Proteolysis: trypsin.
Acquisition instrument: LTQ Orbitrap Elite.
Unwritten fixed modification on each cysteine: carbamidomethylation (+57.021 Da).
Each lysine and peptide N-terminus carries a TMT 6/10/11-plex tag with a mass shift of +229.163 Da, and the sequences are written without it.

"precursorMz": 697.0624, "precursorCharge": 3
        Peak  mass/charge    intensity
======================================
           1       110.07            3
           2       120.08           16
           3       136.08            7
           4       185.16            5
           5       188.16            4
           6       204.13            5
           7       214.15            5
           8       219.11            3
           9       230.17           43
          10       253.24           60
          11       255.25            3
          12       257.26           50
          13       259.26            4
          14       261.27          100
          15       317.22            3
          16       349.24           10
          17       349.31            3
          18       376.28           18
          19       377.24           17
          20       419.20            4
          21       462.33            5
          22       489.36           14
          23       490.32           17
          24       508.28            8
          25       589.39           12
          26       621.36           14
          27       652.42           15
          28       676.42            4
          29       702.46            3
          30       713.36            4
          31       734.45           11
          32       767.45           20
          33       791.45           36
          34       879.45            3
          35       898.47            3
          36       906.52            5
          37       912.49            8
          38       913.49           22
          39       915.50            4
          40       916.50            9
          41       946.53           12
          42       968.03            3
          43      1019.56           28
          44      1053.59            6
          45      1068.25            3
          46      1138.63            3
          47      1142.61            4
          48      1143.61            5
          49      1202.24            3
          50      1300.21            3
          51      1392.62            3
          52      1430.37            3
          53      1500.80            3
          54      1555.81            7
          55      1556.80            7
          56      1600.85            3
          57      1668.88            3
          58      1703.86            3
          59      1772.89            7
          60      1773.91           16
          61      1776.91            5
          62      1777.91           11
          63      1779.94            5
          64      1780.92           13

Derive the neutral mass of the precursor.
2088.165 Da [(m/z − 1.00728) × 3].

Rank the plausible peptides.
FLVSDIDFRDYIK
Confidence: 99%
Could also be: -

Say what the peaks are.
ion	m/z
imm F	120.08
imm Y	136.08
cleaved tag	230.17
a1+	349.24
y1+	376.28
b1+	377.24
int(DFR)	419.20
a2+	462.33
y2+	489.36
b2+	490.32
b3+	589.39
y3+	652.42
b4+	676.42
y4+	767.45
b5+	791.45
y5-NH3+	906.52
b7+	1019.56
y6-NH3+	1053.59
y10+	1500.80

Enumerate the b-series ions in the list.
b1, b2, b3, b4, b5 and b7.